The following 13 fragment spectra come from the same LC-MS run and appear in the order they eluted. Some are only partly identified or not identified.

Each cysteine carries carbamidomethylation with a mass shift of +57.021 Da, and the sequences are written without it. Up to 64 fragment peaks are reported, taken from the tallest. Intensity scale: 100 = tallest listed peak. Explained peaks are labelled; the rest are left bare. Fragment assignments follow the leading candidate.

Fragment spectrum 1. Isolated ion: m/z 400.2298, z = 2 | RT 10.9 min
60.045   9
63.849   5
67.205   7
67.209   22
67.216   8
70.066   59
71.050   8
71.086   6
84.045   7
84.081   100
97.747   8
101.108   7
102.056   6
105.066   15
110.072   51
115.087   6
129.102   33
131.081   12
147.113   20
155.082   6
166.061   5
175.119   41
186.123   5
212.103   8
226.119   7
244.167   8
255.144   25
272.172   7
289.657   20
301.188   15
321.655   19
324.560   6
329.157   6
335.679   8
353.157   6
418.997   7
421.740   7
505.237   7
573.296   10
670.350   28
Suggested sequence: no reliable match
Observed mass: 798.445 Da

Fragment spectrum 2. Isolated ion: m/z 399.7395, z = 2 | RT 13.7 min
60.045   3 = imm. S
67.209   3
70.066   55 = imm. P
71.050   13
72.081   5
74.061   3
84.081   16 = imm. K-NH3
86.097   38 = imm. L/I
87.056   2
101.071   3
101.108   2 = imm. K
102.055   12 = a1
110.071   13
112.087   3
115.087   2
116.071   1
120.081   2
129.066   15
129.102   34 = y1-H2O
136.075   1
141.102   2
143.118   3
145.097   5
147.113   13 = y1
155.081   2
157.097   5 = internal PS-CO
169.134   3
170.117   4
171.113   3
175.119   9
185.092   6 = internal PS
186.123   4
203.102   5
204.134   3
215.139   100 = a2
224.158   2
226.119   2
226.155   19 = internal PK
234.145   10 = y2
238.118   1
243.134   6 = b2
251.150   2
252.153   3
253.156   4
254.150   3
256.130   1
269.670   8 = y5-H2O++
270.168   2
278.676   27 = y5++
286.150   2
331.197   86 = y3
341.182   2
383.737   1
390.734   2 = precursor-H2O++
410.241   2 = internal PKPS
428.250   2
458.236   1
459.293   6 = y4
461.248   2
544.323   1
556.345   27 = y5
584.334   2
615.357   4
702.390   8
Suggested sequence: EIPKPSK 70%
Observed mass: 797.464 Da

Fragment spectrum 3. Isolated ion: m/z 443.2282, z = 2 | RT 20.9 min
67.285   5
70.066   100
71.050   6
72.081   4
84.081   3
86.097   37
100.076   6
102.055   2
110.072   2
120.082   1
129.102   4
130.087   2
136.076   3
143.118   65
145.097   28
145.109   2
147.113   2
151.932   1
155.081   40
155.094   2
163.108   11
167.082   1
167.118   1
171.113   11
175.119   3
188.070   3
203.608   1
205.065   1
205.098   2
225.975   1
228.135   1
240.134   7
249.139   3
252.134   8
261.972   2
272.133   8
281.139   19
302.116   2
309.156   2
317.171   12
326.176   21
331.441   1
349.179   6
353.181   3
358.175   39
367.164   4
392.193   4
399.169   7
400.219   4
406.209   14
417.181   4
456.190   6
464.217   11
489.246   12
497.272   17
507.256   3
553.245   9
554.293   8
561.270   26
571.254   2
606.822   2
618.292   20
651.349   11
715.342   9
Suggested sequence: no peptide assigned
Observed mass: 884.442 Da

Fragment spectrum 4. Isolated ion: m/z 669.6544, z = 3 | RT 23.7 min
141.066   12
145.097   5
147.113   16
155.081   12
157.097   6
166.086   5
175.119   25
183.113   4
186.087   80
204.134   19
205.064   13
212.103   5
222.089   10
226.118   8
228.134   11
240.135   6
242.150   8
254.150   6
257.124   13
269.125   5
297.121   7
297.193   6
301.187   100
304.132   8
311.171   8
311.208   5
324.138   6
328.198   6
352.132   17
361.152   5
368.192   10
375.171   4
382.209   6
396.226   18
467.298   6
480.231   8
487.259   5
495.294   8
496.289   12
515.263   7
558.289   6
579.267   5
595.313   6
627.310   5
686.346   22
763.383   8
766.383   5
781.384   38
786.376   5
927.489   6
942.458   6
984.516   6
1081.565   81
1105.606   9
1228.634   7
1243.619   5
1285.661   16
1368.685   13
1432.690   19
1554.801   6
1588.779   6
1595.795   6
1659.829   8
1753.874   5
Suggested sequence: unassigned
Observed mass: 2005.941 Da

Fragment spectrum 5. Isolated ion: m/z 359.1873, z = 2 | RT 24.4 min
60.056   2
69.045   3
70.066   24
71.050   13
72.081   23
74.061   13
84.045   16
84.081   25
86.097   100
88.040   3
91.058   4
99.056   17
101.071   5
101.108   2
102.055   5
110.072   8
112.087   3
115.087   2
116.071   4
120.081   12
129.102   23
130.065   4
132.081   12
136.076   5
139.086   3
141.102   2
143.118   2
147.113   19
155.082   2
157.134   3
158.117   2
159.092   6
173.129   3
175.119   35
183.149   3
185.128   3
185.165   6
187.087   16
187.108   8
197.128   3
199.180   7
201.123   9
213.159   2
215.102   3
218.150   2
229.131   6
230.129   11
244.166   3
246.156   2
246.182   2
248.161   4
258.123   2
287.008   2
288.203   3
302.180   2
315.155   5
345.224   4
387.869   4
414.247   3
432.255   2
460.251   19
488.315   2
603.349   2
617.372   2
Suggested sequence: unassigned
Observed mass: 716.360 Da

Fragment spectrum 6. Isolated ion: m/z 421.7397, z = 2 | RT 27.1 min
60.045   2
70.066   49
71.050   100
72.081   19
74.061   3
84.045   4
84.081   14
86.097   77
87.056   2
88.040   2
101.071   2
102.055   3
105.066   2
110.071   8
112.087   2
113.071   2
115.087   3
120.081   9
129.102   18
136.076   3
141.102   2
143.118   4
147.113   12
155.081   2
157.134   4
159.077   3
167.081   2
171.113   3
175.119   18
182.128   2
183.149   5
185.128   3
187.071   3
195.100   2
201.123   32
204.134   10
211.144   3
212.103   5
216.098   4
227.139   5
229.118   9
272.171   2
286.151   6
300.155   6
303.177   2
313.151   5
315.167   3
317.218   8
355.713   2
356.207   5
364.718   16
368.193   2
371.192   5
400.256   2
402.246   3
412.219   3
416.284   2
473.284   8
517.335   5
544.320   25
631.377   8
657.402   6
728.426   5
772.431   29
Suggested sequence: unassigned
Observed mass: 841.465 Da

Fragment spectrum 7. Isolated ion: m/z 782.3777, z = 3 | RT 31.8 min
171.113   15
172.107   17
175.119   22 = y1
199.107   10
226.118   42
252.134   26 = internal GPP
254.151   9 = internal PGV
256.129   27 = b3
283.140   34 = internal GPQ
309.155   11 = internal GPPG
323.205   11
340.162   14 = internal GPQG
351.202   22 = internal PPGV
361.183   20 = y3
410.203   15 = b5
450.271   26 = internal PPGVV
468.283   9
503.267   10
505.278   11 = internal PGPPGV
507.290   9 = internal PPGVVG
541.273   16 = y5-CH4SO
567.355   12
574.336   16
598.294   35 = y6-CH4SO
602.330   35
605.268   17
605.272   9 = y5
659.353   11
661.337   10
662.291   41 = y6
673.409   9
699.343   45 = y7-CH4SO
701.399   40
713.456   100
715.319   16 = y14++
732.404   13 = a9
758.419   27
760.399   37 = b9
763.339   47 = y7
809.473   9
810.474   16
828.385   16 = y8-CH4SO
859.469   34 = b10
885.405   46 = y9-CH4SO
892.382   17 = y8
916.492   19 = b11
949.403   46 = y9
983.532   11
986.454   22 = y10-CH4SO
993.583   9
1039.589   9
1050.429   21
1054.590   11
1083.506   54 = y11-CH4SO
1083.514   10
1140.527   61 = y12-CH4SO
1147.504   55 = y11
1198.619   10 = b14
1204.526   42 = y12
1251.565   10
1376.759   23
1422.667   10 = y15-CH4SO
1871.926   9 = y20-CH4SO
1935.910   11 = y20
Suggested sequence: TGPPGPPGVVGPQGPTGETGPM(+15.99)GER 99%
Modified residues: oxidation on M22 | Molecular formula: C99H157N29O35S | Calculated monoisotopic mass: 2344.1118 Da | Mass error: -0.2 ppm | Bonds covered: 14 of 24 | Observed mass: 2344.111 Da | Residues the ladder does not order: T1-P3, P4-G5, P6-V9, P12-Q13, P15-T16, P21-M22, G23-E24

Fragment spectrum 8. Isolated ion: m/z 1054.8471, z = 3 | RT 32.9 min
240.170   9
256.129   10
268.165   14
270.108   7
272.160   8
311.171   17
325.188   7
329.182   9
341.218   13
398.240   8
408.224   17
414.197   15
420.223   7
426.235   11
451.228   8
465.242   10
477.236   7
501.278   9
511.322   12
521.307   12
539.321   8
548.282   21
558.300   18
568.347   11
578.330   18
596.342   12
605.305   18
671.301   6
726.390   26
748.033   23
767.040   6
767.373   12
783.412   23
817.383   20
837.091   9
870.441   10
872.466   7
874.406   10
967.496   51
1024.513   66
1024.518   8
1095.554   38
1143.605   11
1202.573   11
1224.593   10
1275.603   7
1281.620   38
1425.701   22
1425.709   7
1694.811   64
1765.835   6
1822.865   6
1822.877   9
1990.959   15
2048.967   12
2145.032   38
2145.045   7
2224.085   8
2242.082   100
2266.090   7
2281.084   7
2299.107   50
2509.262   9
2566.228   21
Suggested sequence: no peptide assigned
Observed mass: 3161.519 Da

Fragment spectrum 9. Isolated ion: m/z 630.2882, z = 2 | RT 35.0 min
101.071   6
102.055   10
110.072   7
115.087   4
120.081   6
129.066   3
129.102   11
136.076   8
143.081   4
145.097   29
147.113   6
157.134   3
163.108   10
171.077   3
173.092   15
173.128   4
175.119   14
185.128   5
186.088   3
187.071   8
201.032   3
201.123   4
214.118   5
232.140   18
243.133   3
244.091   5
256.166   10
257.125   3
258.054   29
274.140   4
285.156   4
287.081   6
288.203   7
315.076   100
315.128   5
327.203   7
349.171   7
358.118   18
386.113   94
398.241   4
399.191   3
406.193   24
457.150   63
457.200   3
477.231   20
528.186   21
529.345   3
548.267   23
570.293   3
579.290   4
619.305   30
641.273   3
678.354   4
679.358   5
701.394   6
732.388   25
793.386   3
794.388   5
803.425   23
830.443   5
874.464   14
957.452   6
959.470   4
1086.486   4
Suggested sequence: unassigned
Observed mass: 1258.562 Da

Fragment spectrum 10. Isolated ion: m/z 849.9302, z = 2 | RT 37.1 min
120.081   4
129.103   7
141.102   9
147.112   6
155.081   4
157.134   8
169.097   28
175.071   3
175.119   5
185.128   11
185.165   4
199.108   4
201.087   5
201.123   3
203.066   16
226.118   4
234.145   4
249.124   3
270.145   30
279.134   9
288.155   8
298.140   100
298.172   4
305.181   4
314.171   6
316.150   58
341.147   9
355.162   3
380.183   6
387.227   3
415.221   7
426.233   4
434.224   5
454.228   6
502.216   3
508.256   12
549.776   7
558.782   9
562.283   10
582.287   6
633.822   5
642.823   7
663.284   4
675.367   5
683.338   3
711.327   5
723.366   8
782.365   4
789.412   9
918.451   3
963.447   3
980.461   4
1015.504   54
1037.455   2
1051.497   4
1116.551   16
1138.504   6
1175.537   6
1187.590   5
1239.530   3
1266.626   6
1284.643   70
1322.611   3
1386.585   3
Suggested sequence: no reliable match
Observed mass: 1697.846 Da

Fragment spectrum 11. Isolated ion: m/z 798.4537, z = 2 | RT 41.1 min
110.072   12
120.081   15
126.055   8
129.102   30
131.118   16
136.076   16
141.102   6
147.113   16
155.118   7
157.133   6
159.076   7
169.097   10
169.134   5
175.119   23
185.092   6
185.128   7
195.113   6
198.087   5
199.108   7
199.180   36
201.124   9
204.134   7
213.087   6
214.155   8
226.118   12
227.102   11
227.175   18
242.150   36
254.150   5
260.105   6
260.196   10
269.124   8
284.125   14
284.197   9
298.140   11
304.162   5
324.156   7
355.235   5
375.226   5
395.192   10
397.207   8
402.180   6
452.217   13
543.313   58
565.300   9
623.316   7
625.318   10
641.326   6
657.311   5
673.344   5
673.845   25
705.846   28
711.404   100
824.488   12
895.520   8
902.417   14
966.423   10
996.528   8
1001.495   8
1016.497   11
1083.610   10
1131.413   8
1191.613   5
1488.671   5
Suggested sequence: no reliable match
Observed mass: 1594.893 Da

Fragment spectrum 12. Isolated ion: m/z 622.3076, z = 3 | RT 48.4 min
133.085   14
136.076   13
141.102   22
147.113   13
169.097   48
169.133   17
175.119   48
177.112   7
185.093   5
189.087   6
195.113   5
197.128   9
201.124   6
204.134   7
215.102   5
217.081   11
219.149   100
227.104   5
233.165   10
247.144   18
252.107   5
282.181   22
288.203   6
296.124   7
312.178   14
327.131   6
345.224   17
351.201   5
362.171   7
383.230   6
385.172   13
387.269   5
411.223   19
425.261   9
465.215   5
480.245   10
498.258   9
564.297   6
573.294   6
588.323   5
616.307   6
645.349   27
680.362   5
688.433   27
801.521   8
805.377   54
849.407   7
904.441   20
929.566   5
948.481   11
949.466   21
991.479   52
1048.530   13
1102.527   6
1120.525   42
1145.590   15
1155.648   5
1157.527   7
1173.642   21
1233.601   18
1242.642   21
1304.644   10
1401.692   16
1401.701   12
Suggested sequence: unknown
Observed mass: 1863.901 Da

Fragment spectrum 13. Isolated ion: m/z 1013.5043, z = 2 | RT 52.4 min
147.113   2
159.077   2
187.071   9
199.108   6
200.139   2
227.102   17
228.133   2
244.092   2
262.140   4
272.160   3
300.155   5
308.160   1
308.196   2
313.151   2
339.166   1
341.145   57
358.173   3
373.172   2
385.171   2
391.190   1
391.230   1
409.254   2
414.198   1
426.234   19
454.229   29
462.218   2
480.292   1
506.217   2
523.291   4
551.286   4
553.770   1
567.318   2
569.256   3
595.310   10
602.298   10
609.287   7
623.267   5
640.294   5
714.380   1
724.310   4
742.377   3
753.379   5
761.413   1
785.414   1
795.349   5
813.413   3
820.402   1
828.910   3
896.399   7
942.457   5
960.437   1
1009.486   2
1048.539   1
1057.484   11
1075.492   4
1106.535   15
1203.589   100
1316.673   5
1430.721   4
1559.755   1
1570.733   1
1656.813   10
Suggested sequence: unknown
Observed mass: 2024.994 Da

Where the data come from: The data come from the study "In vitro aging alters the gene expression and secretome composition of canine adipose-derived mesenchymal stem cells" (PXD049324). Sample source (organism): Canis lupus familiaris. Recorded for this sample: strain: adipose-derived mesenchymal stem cells; material: secretome (conditioned culture medium); health: healthy donor; medium: serum-free DMEM low glucose, 48 h; extract: TCA/deoxycholate protein precipitation, trypsin digest. The sample was digested using trypsin. MS/MS acquired on Q Exactive Plus.